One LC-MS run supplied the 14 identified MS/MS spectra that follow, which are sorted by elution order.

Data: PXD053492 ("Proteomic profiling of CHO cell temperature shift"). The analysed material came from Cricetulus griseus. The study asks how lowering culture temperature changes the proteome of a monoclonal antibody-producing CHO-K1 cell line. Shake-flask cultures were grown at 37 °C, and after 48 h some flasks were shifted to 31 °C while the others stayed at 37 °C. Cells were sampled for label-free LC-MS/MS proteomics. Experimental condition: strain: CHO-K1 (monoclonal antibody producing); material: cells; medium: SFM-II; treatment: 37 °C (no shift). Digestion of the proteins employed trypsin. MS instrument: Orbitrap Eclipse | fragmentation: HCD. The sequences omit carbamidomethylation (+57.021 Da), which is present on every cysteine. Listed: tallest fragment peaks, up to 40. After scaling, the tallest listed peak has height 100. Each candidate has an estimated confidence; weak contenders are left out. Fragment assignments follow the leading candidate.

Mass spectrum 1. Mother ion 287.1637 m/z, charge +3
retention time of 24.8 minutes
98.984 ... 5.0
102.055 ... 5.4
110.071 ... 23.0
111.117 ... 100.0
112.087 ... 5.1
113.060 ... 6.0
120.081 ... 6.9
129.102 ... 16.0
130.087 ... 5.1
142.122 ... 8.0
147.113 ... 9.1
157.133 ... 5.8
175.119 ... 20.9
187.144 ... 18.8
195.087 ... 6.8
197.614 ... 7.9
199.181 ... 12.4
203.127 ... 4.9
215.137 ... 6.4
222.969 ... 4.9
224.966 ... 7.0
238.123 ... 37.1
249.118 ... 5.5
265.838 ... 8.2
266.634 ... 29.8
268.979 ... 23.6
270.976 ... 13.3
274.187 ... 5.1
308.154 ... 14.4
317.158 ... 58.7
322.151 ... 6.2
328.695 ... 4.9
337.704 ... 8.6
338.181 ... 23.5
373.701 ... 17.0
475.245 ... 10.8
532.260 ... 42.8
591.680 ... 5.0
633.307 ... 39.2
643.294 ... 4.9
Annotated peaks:
- 317.158: y5++
- 532.260: y4
- 633.307: y5
- 238.123: y3++
- 266.634: y4++
- 338.181: y2
- 110.071: imm H
- 175.119: y1
- 187.144: internal LT-CO
- 373.701: y6++
- 308.154: y5-H2O++
- 199.181: a2
- 195.087: internal GH
- 215.137: internal LT
- 112.087: imm R-NH3
Proposed peptides: {"LLTGHYR": 0.99}
Mods: none | Chemical formula: C39H62N12O10 | Calculated mass: 858.4712 Da | Precursor mass error: -2.2 ppm | Residues whose order the peaks leave open: none

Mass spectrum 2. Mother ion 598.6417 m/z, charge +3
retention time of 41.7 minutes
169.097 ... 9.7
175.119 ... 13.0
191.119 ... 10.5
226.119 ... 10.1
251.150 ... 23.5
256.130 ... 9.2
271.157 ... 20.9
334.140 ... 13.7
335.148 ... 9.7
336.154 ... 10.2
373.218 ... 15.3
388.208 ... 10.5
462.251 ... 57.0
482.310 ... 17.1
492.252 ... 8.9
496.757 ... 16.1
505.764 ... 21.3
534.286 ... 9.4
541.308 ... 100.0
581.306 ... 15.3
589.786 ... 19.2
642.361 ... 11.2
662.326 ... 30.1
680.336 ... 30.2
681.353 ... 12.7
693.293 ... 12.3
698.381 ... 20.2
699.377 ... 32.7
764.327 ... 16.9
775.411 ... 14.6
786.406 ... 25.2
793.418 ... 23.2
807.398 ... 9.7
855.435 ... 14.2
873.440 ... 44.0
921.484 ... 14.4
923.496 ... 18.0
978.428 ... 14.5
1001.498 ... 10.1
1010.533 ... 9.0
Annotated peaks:
- 541.308: y5
- 873.440: y9
- 699.377: y7
- 680.336: b7
- 662.326: b7-H2O
- 786.406: y8
- 251.150: b2
- 793.418: b8
- 271.157: y5++
- 373.218: y3
- 775.411: b8-H2O
- 921.484: b9
- 855.435: y9-H2O
- 175.119: y1
- 642.361: y6
- 388.208: b8-H2O++
- 1001.498: y10
- 169.097: internal PA
- 256.130: internal GTP
- 492.252: b5
Proposed peptides: {"LHGPSTSLQSSGTPAPTR": 0.99}
Mods: none | Chemical formula: C75H124N24O27 | Calculated mass: 1792.9068 Da | Precursor mass error: -2.0 ppm | Residues whose order the peaks leave open: L1-H2, G3-S5, T6-S7, P14-A15, P16-T17

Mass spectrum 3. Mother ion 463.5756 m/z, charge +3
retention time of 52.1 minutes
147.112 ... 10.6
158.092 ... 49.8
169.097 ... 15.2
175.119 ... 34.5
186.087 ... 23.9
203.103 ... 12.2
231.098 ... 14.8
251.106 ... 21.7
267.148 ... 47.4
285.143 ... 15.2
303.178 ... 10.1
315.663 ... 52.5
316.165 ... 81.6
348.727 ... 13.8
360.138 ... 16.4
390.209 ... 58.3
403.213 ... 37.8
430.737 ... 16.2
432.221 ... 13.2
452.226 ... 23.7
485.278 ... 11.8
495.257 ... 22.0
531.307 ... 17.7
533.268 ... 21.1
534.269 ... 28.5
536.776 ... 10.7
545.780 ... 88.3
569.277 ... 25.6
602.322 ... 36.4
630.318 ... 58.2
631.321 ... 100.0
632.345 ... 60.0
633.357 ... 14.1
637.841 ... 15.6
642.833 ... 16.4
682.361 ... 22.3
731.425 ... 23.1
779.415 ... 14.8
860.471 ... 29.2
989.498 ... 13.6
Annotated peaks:
- 545.780: y9++
- 632.345: y5
- 158.092: a2
- 403.213: y3
- 602.322: y10++
- 175.119: y1
- 860.471: y7
- 186.087: b2
- 731.425: y6
- 495.257: y8++
- 531.307: y4
- 360.138: internal TEE
- 430.737: y7++
- 637.841: y11++
- 989.498: y8
- 536.776: y9-H2O++
Proposed peptides: {"NALTEEVTKPMR": 0.99}
Mods: none | Chemical formula: C58H101N17O20S | Calculated mass: 1387.7129 Da | Precursor mass error: -5.7 ppm | Residues whose order the peaks leave open: P10-M11

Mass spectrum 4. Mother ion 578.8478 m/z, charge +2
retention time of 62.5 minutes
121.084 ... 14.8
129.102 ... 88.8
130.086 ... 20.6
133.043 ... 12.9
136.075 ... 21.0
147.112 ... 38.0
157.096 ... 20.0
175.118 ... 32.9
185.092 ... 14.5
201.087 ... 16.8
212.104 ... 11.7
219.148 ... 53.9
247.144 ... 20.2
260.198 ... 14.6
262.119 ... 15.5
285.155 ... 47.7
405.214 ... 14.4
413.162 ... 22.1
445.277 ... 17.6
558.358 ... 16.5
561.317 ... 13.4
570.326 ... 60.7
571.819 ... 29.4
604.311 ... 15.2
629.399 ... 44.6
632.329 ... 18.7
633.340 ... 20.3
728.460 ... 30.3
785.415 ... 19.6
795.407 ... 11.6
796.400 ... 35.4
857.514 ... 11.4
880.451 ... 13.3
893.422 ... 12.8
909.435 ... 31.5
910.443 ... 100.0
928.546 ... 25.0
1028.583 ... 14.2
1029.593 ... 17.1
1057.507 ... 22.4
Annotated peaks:
- 129.102: y1-H2O
- 570.326: prec-NH3++
- 147.112: y1
- 130.086: y1-NH3
- 1029.593: y9 M+1
- 260.198: y2
- 1028.583: y9
Proposed peptides: {"KNEELGILLK": 0.90}
Mods: none | Chemical formula: C52H93N13O16 | Calculated mass: 1155.6863 Da | Precursor mass error: -4.6 ppm | Residues whose order the peaks leave open: N2-L8

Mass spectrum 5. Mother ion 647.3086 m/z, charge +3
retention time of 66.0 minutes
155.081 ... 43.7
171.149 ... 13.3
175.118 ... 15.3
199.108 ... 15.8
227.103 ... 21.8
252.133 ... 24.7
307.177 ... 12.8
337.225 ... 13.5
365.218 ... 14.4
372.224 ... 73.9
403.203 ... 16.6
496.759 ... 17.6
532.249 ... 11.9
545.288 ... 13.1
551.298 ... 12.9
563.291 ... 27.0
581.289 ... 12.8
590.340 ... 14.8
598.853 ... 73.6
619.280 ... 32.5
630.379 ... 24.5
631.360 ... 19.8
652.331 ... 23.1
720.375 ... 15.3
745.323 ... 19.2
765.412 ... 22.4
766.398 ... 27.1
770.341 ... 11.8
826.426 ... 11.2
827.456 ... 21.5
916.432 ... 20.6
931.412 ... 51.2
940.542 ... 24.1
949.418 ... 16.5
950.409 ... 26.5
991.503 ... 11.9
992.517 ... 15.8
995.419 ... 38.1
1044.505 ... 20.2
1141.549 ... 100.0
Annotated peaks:
- 931.412: b8-H2O
- 563.291: y5-H2O
- 652.331: y6
- 765.412: y7
- 949.418: b8
- 581.289: y5
- 991.503: y9
Proposed peptides: {"YLYHGNSNPELAFESAK": 0.90}
Mods: none | Chemical formula: C88H126N22O28 | Calculated mass: 1938.9112 Da | Precursor mass error: -3.7 ppm | Residues whose order the peaks leave open: Y1-N8, P9-E10, F13-K17
Looks chimeric with: VVKDFMVQGGDFSEGNGR/3 at m/z 647.97, with y1 175.118, y4 403.203, y5 532.249, y6 619.280, b6 720.375, y10 995.419

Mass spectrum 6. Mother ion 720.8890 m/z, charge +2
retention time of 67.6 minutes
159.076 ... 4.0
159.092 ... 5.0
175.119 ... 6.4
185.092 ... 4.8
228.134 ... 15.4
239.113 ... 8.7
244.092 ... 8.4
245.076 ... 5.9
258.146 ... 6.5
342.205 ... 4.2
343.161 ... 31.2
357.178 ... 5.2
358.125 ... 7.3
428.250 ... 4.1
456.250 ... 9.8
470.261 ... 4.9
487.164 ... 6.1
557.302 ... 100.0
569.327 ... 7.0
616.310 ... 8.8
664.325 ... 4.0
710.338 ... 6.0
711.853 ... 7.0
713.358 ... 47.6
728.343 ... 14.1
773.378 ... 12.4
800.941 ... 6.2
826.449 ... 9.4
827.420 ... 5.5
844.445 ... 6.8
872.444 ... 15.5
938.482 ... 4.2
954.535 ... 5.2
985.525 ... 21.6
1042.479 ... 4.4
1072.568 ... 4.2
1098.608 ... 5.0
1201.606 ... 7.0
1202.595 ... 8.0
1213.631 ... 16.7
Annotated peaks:
- 557.302: y5
- 343.161: b3
- 985.525: y9
- 1213.631: y11
- 872.444: y8
- 228.134: b2
- 773.378: y7
- 456.250: b4
- 244.092: internal QD
- 569.327: b5
- 175.119: y1
- 357.178: internal QDI
- 1098.608: y10
- 470.261: internal QDIL
- 428.250: a4
Proposed peptides: {"VQDILVTDPPTSR": 0.99}
Mods: none | Chemical formula: C62H105N17O22 | Calculated mass: 1439.7620 Da | Precursor mass error: +1.0 ppm | Residues whose order the peaks leave open: V1-Q2, T7-D8, P9-S12

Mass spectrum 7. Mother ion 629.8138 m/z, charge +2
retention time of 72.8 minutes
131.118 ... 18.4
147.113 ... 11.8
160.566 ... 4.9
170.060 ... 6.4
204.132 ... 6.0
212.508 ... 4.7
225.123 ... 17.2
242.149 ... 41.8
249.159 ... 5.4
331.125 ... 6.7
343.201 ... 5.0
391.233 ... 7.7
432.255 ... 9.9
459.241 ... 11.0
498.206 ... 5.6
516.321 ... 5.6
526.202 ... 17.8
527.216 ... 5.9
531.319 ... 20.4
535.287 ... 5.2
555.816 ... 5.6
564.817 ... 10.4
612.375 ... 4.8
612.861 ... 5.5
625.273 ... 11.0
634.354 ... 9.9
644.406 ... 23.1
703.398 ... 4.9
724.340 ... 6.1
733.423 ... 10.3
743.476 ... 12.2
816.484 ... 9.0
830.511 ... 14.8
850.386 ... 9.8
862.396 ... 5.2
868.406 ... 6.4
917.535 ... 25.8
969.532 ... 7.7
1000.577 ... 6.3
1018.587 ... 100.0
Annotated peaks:
- 526.202: b5
- 147.113: y1
- 625.273: b6
- 733.423: y7
- 634.354: y6
- 724.340: b7
- 535.287: y5
Proposed peptides: {"FSM[Oxidation]GSVVAGM[Oxidation]LK": 0.90}
Mods: oxidation on M3 and oxidation on M10 | Chemical formula: C54H91N13O17S2 | Calculated mass: 1257.6097 Da | Precursor mass error: +2.6 ppm | Residues whose order the peaks leave open: F1-S5, A8-L11
Looks chimeric with: LQTSSVLVSGLR/2 at m/z 630.37, with b2 242.149, y4 432.255, y6 644.406, y7 743.476, y8 830.511, y9 917.535, y10 1018.587

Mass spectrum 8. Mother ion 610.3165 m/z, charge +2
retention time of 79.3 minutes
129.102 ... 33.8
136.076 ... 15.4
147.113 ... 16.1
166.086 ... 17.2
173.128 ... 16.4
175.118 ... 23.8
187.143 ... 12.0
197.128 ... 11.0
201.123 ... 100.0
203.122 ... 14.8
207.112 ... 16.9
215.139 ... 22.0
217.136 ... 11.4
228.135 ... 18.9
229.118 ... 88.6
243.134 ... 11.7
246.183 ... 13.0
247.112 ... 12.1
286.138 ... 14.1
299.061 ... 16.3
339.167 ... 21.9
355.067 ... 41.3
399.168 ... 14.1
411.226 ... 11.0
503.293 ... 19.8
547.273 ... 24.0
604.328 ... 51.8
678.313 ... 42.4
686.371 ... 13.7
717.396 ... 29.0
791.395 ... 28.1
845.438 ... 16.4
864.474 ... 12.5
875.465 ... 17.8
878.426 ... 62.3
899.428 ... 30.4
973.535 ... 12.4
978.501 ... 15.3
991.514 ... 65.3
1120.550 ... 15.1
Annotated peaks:
- 201.123: a2
- 229.118: b2
- 991.514: y9
- 878.426: y8
- 678.313: y6
- 129.102: y1-H2O
- 791.395: y7
- 547.273: y5
- 215.139: internal EL-CO
- 147.113: y1
- 1120.550: y10
- 246.183: y2
- 243.134: internal EL
- 411.226: b4-H2O
Proposed peptides: {"VELSLMGDEVK": 0.99}
Mods: none | Chemical formula: C52H90N12O19S | Calculated mass: 1218.6166 Da | Precursor mass error: +1.5 ppm | Residues whose order the peaks leave open: G7-E9

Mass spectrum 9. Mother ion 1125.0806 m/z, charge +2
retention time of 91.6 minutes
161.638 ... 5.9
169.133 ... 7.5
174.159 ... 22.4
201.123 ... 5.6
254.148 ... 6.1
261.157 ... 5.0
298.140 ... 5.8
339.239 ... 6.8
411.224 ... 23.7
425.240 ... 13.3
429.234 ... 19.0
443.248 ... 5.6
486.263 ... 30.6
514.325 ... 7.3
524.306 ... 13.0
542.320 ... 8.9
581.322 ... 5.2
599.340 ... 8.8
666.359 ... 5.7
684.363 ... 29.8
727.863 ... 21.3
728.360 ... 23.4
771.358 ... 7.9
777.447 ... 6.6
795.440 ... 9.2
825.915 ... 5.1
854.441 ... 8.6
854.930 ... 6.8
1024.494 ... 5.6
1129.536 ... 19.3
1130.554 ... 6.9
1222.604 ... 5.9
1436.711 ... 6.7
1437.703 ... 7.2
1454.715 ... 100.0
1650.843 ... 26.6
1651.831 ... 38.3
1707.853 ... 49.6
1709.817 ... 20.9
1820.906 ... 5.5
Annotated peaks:
- 1454.715: y13
- 1707.853: y16
- 486.263: y4
- 684.363: y6
- 1650.843: y15
- 411.224: b4-H2O
- 728.360: y13++ M+1
- 727.863: y13++
- 1129.536: y10
- 429.234: b4
- 425.240: internal VPEV
- 524.306: b5-H2O
- 542.320: b5
- 599.340: b6
- 854.441: y16++
- 514.325: a5
- 1437.703: y13-NH3
- 1436.711: y13-H2O
- 777.447: b8-H2O
- 254.148: internal GPV
- 666.359: y6-H2O
- 1024.494: y9-H2O
- 201.123: a2
- 1820.906: y17
- 581.322: b6-H2O
- 825.915: y15++
- 261.157: y2
Proposed peptides: {"LDVTLGPVPEVSETQPTPQNK": 0.90}
Mods: none | Chemical formula: C98H161N25O35 | Calculated mass: 2248.1587 Da | Precursor mass error: -5.4 ppm | Residues whose order the peaks leave open: L1-T4, P7-V8, P9-V11, S12-Q15, P16-T17, P18-Q19, N20-K21

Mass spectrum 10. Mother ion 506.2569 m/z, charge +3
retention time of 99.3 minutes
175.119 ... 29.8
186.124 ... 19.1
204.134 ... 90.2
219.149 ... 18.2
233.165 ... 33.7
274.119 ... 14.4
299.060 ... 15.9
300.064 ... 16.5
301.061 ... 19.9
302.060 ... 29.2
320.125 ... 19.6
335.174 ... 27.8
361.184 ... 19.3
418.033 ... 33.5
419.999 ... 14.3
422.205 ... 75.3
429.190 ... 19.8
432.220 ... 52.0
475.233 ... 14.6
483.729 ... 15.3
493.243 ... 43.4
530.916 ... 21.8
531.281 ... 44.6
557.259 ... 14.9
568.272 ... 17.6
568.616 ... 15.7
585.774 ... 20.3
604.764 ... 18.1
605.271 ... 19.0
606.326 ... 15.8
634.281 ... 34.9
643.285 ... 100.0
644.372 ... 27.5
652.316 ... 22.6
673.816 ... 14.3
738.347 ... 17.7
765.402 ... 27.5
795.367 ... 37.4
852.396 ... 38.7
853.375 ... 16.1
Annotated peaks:
- 432.220: y4
- 175.119: y1
- 644.372: y6
- 361.184: y3
Proposed peptides: {"DNSAATALELVAGER": 0.90}
Mods: none | Chemical formula: C62H105N19O25 | Calculated mass: 1515.7529 Da | Precursor mass error: -2.7 ppm | Residues whose order the peaks leave open: D1-E9, L10-V11, G13-E14

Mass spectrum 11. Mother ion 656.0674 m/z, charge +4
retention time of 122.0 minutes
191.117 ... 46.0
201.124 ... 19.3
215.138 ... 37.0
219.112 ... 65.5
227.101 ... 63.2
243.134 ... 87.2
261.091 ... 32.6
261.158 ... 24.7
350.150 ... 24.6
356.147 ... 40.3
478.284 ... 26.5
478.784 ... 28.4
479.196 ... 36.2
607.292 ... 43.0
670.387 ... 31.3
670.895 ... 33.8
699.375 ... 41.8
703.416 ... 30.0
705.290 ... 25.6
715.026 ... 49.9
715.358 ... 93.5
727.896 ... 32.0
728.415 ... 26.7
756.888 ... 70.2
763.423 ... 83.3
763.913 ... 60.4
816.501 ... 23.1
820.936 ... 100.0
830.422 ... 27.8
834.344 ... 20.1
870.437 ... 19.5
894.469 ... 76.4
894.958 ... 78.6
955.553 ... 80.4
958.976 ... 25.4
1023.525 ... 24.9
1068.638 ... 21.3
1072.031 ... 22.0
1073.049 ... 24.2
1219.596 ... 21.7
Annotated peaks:
- 820.936: y14++
- 715.358: y18+++ M+1
- 763.423: y13++
- 894.469: y15++
- 219.112: b2
- 715.026: y18+++
- 191.117: a2
- 356.147: internal EPE
- 479.196: b4
- 727.896: y12++
- 670.387: y11++
- 705.290: b6
- 958.976: y16++
- 1023.525: y17++
- 350.150: b3
- 1072.031: y18++
- 834.344: b7
Proposed peptides: {"FAMEPEEFDADTLREFVTAFKK": 0.90}
Mods: none | Chemical formula: C120H177N27O37S | Calculated mass: 2620.2519 Da | Precursor mass error: -4.4 ppm | Residues whose order the peaks leave open: F1-A2, T12-K22

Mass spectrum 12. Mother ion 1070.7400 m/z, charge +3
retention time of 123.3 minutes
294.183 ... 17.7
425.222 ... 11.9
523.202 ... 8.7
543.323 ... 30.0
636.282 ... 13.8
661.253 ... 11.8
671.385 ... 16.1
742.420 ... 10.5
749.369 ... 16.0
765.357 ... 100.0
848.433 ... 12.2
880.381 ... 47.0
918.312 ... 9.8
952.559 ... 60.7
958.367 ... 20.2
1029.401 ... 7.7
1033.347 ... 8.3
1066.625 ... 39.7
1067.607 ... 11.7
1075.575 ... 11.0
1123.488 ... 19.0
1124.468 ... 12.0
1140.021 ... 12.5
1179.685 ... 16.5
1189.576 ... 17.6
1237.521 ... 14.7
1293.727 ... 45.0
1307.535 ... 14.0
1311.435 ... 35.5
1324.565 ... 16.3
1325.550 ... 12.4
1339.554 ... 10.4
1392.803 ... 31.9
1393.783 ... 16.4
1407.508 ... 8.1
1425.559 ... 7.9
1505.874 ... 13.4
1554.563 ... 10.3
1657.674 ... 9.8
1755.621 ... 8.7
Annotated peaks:
- 765.357: y6
- 880.381: y7
- 1311.435: b12
- 1123.488: y9
- 294.183: y2
- 1324.565: y11
- 1237.521: y10
- 1307.535: y11-NH3
- 425.222: y3
- 1657.674: y14
- 918.312: b9
- 1755.621: b16
- 1033.347: b10
- 1407.508: b13-NH3
Proposed peptides: {"WEGGDGNSDDYDLESDMSNGWDPNEMFK": 0.90}
Mods: none | Chemical formula: C135H184N34O54S2 | Calculated mass: 3209.2139 Da | Precursor mass error: -4.9 ppm | Residues whose order the peaks leave open: W1-D9, Y11-D12, L13-E14, S15-D16, G20-W21, P23-E25, F27-K28
Looks chimeric with: TYEELLVNLNPIAQPLASR/2 at m/z 1071.08, with b4 523.202, y5 543.323, b5 636.282, y6 671.385, y7 742.420, b6 749.369, b7 848.433, y9 952.559, y11 1179.685, y12 1293.727, y14 1505.874

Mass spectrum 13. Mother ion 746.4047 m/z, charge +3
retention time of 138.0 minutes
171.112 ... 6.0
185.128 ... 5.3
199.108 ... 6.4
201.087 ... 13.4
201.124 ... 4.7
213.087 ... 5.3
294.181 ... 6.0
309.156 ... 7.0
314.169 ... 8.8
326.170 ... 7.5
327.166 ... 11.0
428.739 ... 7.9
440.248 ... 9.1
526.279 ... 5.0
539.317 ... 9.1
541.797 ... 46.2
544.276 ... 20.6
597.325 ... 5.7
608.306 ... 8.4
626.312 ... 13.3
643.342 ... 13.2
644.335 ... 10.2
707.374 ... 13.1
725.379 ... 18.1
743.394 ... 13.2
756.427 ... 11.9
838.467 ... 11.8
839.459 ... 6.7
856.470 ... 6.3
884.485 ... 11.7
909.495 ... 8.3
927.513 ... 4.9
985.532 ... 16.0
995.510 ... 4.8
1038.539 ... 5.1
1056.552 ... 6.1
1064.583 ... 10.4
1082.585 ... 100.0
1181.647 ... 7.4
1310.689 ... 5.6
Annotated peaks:
- 1082.585: y9
- 541.797: y9++
- 544.276: y4
- 725.379: b7-H2O
- 985.532: y8
- 201.087: internal AE
- 626.312: b6-H2O
- 743.394: b7
- 643.342: y5
- 756.427: y6
- 838.467: b8-H2O
- 884.485: y7
- 327.166: internal PTQ
- 1064.583: y9-H2O
- 539.317: internal PTQLV
- 440.248: internal PTQL
- 314.169: internal LAE
- 909.495: b9-H2O
- 326.170: b3-H2O
- 1181.647: y10
- 309.156: internal PTQ-H2O
- 839.459: b8-NH3
- 199.108: internal PT
- 856.470: b8
- 1056.552: b10
- 171.112: internal PT-CO
- 294.181: y2
- 1310.689: y11
- 185.128: internal LA
- 213.087: b2-H2O
- 1038.539: b10-H2O
- 927.513: b9
- 201.124: internal TV
Proposed peptides: {"ETLAQTVLAEVPTQLVSYFK": 0.99}
Mods: none | Chemical formula: C103H165N23O32 | Calculated mass: 2236.1991 Da | Precursor mass error: -3.1 ppm | Residues whose order the peaks leave open: E1-V7, S17-Y18, F19-K20

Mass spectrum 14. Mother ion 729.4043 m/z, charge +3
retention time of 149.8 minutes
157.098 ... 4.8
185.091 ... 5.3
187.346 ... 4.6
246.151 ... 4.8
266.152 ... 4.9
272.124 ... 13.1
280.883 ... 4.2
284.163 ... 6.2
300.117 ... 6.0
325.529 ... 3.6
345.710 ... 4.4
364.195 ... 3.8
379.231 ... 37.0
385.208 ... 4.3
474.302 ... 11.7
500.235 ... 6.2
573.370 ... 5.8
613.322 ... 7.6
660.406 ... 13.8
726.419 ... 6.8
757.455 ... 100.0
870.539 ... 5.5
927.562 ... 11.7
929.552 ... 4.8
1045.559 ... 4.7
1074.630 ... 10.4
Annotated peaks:
- 757.455: y7
- 379.231: y7++
- 660.406: y6
- 272.124: b3
- 927.562: y9
- 474.302: y4
- 1074.630: y10
- 613.322: b6
- 284.163: internal PSV
- 500.235: b5
- 573.370: y5
- 870.539: y8
- 185.091: internal PS
- 266.152: internal PSV-H2O
- 157.098: internal GV
- 385.208: b4
Proposed peptides: {"DGVLDILGDLTFGIPSVIVSR": 0.99}
Mods: none | Chemical formula: C99H164N24O31 | Calculated mass: 2185.1994 Da | Precursor mass error: -3.8 ppm | Residues whose order the peaks leave open: D1-V3, L7-T11, I18-R21